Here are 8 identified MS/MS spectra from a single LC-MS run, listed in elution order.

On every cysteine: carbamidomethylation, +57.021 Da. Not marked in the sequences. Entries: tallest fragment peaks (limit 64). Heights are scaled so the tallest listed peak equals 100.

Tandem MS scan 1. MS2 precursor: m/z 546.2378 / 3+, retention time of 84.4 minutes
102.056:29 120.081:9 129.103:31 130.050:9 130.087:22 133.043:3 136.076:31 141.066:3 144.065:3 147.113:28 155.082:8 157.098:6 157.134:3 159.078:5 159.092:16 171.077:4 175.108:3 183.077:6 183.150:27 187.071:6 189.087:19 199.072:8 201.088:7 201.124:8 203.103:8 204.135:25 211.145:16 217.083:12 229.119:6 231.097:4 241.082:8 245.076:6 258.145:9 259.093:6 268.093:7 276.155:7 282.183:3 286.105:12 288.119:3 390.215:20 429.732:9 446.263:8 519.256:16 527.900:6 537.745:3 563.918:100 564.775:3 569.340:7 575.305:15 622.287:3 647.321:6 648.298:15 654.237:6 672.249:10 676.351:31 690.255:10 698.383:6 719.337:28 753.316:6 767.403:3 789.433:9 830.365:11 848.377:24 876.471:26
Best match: TTGEEN[+0.9840]GVEAEEWGK
Confidence: very strong
Lower-ranked matches: nothing close
Modified residues: deamidation on N6
Formula: C68H101N17O30
Protein match: Dynamin-1-like protein (DNM1L, O00429)
Precursor neutral mass: 1635.692 Da
Fragment annotation: 147.11 y1; 204.14 y2; 390.22 y3; 519.26 y4; 648.30 y5; 719.34 y6; 848.38 y7; 203.10 b2; 690.26 b7; 129.10 y1-H2O; 130.09 y1-NH3; 830.37 y7-H2O; 672.25 b7-H2O; 175.11 a2; 288.12 TGE internal; 102.06 imm(E); 159.09 imm(W)

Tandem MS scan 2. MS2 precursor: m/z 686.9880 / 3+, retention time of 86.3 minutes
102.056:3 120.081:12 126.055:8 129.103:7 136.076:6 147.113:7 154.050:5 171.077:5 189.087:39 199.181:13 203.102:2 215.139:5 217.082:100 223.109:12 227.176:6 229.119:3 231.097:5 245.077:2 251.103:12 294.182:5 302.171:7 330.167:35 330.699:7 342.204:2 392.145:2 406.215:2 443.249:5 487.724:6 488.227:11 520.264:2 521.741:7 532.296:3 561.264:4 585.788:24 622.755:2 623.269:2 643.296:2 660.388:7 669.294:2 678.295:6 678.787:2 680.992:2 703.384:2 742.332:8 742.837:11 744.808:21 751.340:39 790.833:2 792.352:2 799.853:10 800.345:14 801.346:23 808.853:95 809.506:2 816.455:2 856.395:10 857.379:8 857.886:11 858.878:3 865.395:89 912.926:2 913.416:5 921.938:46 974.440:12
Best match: SEILDESDMYTDNRSRK
Confidence: very strong
Lower-ranked matches: nothing close
Modified residues: none
Formula: C83H135N25O34S
Protein match: Metal transporter CNNM4 (CNNM4, Q6P4Q7)
Precursor neutral mass: 2057.942 Da
Fragment annotation: 147.11 y1; 660.39 y5; 330.70 y5++; 520.26 y8++; 585.79 y9++; 643.30 y10++; 751.34 y12++; 808.85 y13++; 865.40 y14++; 921.94 y15++; 217.08 b2; 330.17 b3; 443.25 b4; 129.10 y1-H2O; 742.33 y12-H2O++; 799.85 y13-H2O++; 800.35 y13-NH3++; 856.40 y14-H2O++; 912.93 y15-H2O++; 913.42 y15-NH3++; 189.09 a2; 302.17 a3; 199.18 IL-CO internal; 227.18 IL internal; 229.12 LD internal; 245.08 DE internal; 342.20 ILD internal; 102.06 imm(E); 136.08 imm(Y); 742.84 y12-H2O++ isotope

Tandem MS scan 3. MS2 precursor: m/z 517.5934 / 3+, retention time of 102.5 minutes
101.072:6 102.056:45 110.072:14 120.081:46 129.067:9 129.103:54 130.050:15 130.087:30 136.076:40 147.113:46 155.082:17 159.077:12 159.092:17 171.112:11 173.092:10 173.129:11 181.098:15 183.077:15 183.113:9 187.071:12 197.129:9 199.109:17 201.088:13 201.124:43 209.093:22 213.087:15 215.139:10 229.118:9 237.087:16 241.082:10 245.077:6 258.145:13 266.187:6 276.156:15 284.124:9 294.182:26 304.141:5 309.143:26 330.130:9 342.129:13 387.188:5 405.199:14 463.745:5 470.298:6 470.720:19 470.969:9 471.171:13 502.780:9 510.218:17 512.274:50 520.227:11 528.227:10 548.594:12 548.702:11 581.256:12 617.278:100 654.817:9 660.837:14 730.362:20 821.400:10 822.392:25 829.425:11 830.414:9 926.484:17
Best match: EAEPTPPVLPDEEK
Confidence: very strong
Lower-ranked matches: nothing close
Modified residues: none
Formula: C68H107N15O26
Protein match: CRACD-like protein (CRACDL, Q6NV74)
Precursor neutral mass: 1549.758 Da
Fragment annotation: 147.11 y1; 276.16 y2; 405.20 y3; 520.23 y4; 617.28 y5; 309.14 y5++; 730.36 y6; 829.43 y7; 926.48 y8; 463.75 y8++; 512.27 y9++; 201.09 b2; 330.13 b3; 528.23 b5; 821.40 b8; 129.10 y1-H2O; 130.09 y1-NH3; 258.15 y2-H2O; 387.19 y3-H2O; 183.08 b2-H2O; 510.22 b5-H2O; 102.06 a1; 173.09 a2; 171.11 PT-CO internal; 181.10 PT-H2O internal; 197.13 PV internal; 199.11 PT internal; 213.09 PD internal; 245.08 DE internal; 294.18 PPV internal; 342.13 PDE internal; 471.17 PDEE internal

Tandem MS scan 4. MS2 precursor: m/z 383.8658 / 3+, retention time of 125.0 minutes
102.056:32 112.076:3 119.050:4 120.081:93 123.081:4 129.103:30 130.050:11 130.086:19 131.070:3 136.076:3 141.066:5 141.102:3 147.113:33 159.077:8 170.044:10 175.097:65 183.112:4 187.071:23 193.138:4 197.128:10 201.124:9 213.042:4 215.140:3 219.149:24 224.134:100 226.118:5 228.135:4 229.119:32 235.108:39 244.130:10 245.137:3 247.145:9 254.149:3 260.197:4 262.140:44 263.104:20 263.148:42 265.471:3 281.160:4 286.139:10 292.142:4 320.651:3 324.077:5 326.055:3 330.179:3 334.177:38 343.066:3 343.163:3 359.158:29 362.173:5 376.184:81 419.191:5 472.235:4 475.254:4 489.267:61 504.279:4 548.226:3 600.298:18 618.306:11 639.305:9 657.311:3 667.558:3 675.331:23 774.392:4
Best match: IDFVGELNDK
Confidence: very strong
Lower-ranked matches: nothing close
Modified residues: none
Formula: C51H80N12O18
Precursor neutral mass: 1148.576 Da
Fragment annotation: 147.11 y1; 262.14 y2; 489.27 y4; 245.14 y4++; 618.31 y5; 675.33 y6; 229.12 b2; 376.18 b3; 475.25 b4; 129.10 y1-H2O; 130.09 y1-NH3; 244.13 y2-H2O; 359.16 y3-NH3; 472.24 y4-NH3; 600.30 y5-H2O; 657.31 y6-H2O; 201.12 a2; 159.08 GE-CO internal; 187.07 GE internal; 219.15 FV-CO internal; 228.14 LN internal; 235.11 DF-CO internal; 247.15 FV internal; 263.10 DF internal; 286.14 VGE internal; 343.16 LND internal; 362.17 DFV internal; 419.19 DFVG internal; 102.06 imm(E); 120.08 imm(F)

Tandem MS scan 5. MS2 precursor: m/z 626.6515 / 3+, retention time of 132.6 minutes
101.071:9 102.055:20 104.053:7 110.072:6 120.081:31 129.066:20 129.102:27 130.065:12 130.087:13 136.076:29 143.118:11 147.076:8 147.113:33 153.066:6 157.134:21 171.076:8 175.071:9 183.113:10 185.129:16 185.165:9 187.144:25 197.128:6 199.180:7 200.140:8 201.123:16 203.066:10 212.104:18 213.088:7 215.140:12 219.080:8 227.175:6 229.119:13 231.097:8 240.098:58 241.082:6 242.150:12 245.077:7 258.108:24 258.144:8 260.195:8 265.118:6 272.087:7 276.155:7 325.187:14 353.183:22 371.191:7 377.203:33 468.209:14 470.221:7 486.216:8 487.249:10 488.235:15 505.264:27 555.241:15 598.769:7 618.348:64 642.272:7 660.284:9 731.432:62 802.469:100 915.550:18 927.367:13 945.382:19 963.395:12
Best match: EQLDSSN[+0.9840]STIAILQTEK
Confidence: very strong
Lower-ranked matches: nothing close
Modified residues: deamidation on N7
Formula: C78H132N20O33
Protein match: General vesicular transport factor p115 (USO1, O60763)
Precursor neutral mass: 1876.933 Da
Fragment annotation: 147.11 y1; 276.16 y2; 377.20 y3; 505.26 y4; 618.35 y5; 731.43 y6; 802.47 y7; 915.55 y8; 258.11 b2; 371.19 b3; 486.22 b4; 660.28 b6; 963.40 b9; 129.10 y1-H2O; 130.09 y1-NH3; 258.14 y2-H2O; 487.25 y4-H2O; 488.24 y4-NH3; 240.10 b2-H2O; 241.08 b2-NH3; 353.18 b3-H2O; 468.21 b4-H2O; 555.24 b5-H2O; 642.27 b6-H2O; 945.38 b9-H2O; 102.06 a1; 147.08 SS-CO internal; 157.13 IA-CO internal; 175.07 SS internal; 185.13 IA internal; 187.14 TI-CO internal; 197.13 TI-H2O internal; 199.18 IL-CO internal; 201.12 LD-CO internal; 203.07 DS internal; 213.09 TE-H2O internal; 215.14 TI internal; 227.18 IL internal; 229.12 LD internal; 231.10 TE internal; 242.15 QL internal; 101.07 imm(Q)

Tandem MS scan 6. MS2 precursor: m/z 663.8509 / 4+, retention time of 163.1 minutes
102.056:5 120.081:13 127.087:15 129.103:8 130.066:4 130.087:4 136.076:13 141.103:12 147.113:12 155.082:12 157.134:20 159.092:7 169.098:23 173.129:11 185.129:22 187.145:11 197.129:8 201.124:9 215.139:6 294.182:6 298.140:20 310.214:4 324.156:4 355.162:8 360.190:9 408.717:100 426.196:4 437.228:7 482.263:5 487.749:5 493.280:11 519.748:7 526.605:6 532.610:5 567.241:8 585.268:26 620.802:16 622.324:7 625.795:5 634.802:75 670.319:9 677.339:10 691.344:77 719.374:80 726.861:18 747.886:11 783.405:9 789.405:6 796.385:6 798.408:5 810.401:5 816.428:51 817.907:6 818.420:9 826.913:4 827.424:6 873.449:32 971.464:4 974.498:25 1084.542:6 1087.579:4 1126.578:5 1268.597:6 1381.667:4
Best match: IAPAEGPDVSERMVIITGPPEAQFK
Confidence: very strong
Lower-ranked matches: nothing close
Modified residues: none
Formula: C118H190N30O37S
Protein match: Insulin-like growth factor 2 mRNA-binding protein 2 (IGF2BP2, Q9Y6M1)
Precursor neutral mass: 2651.374 Da
Fragment annotation: 147.11 y1; 294.18 y2; 493.28 y4; 622.32 y5; 719.37 y6; 360.19 y6++; 816.43 y7; 408.72 y7++; 873.45 y8; 437.23 y8++; 974.50 y9; 487.75 y9++; 1087.58 y10; 185.13 b2; 482.26 b5; 726.86 b14++; 783.41 b15++; 129.10 y1-H2O; 130.09 y1-NH3; 157.13 a2; 127.09 GP-CO internal; 141.10 AP-CO internal; 155.08 GP internal; 169.10 AP internal; 187.15 IT-CO internal; 197.13 IT-H2O internal; 215.14 IT internal; 298.14 PAE internal; 324.16 PPE internal; 355.16 PAEG internal; 567.24 PAEGPD internal; 670.32 PPEAQF internal; 102.06 imm(E); 120.08 imm(F)

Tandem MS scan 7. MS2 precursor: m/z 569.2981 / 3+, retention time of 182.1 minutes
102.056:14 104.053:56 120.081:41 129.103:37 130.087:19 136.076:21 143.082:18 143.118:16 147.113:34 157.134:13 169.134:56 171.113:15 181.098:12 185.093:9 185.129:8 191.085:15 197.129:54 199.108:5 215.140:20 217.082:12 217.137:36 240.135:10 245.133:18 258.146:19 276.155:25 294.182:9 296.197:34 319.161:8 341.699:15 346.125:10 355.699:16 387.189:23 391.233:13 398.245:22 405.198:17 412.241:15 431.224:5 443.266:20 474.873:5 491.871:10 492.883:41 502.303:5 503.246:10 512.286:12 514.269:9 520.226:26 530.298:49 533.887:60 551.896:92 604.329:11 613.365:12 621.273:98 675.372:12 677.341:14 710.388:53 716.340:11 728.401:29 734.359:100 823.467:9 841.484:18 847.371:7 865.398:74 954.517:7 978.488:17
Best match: PVVFSPTLMLTDEEK
Confidence: very strong
Lower-ranked matches: nothing close
Modified residues: none
Formula: C77H124N16O25S
Protein match: Ubiquitin carboxyl-terminal hydrolase 8 (USP8, P40818)
Precursor neutral mass: 1704.872 Da
Fragment annotation: 147.11 y1; 276.16 y2; 405.20 y3; 520.23 y4; 621.27 y5; 734.36 y6; 865.40 y7; 978.49 y8; 197.13 b2; 296.20 b3; 443.27 b4; 530.30 b5; 728.40 b7; 841.48 b8; 129.10 y1-H2O; 130.09 y1-NH3; 258.15 y2-H2O; 387.19 y3-H2O; 512.29 b5-H2O; 710.39 b7-H2O; 823.47 b8-H2O; 954.52 b9-H2O; 169.13 a2; 502.30 a5; 171.11 PT-CO internal; 181.10 PT-H2O internal; 185.09 SP internal; 199.11 PT internal; 215.14 TL internal; 217.08 TD internal; 217.14 LM-CO internal; 245.13 LM internal; 346.13 TDE internal; 102.06 imm(E); 104.05 imm(M); 120.08 imm(F)

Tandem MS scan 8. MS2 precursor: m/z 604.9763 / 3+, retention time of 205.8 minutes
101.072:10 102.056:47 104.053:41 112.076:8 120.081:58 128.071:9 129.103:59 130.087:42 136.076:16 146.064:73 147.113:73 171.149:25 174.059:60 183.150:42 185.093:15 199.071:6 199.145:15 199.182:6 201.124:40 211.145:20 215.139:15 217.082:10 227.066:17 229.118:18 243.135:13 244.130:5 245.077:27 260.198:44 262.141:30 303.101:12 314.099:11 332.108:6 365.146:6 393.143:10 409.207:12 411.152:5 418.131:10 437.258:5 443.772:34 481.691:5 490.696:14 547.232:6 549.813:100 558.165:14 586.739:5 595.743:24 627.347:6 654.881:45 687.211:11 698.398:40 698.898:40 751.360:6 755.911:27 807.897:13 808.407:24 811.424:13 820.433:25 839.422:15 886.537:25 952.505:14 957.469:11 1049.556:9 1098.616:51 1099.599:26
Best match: [+42.0106]-MEDSPLPDLRDIELK
Confidence: very strong
Lower-ranked matches: nothing close
Modified residues: acetylation on the N-terminus
Formula: C78H129N19O28S
Protein match: Leucine rich adaptor protein 1-like (LURAP1L, Q8IV03)
Precursor neutral mass: 1811.907 Da
Fragment annotation: 147.11 y1; 260.20 y2; 886.54 y7; 443.77 y7++; 1098.62 y9; 549.81 y9++; 654.88 y11++; 698.40 y12++; 755.91 y13++; 820.43 y14++; 174.06 b1; 303.10 b2; 418.13 b3; 129.10 y1-H2O; 130.09 y1-NH3; 811.42 y14-H2O++; 146.06 a1; 183.15 PL-CO internal; 185.09 SP internal; 201.12 DL-CO internal; 211.15 PL internal; 215.14 IE-CO internal; 217.08 ED-CO internal; 227.07 ED-H2O internal; 229.12 DL internal; 243.14 IE internal; 245.08 ED internal; 314.10 EDS-H2O internal; 332.11 EDS internal; 102.06 imm(E); 104.05 imm(M); 698.90 y12++ isotope

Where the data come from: organism=Homo sapiens. The sample: material: colorectal tissue, microdissected cells (FFPE); clinical group: adenoma. Protease used: trypsin. The fragments were produced by HCD.